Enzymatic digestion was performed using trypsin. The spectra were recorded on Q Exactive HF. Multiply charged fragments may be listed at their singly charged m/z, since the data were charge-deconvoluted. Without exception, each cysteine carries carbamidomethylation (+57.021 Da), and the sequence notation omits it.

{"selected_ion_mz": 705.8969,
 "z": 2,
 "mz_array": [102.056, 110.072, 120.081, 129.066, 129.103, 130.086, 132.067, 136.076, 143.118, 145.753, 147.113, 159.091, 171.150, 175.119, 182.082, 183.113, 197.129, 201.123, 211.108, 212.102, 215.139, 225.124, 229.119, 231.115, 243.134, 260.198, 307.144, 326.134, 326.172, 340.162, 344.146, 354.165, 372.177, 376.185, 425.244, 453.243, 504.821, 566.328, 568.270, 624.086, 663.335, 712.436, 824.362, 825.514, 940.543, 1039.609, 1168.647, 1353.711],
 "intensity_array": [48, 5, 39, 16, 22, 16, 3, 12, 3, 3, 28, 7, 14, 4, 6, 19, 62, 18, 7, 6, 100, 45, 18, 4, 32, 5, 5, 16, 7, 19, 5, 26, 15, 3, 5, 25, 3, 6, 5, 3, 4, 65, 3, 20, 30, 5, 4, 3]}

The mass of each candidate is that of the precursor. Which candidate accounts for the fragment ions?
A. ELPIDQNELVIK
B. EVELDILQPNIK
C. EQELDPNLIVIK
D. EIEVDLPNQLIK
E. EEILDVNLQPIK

EIEVDLPNQLIK, listed as D. b and y ions that find a matching peak: 4 for A, 6 for B, 2 for C, 9 for D and 5 for E.

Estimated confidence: confident
Interpreted peaks: 215.139 -> a2; 712.436 -> y6; 102.056 -> a1; 225.124 -> b2-H2O; 243.134 -> b2; 940.543 -> y8; 147.113 -> y1; 354.165 -> b3-H2O; 453.243 -> b4-H2O; 129.103 -> y1-H2O; 825.514 -> y7; 340.162 -> int PNQ; 229.119 -> int EV; 201.123 -> int EV-CO; 130.086 -> y1-NH3; 326.134 -> int EVD-H2O; 372.177 -> b3; 211.108 -> int EV-H2O; 326.172 -> int DLP; 566.328 -> int PNQLI; 212.102 -> int PN; 344.146 -> int EVD; 568.270 -> b5-H2O; 260.198 -> y2; 1039.609 -> y9; 1168.647 -> y10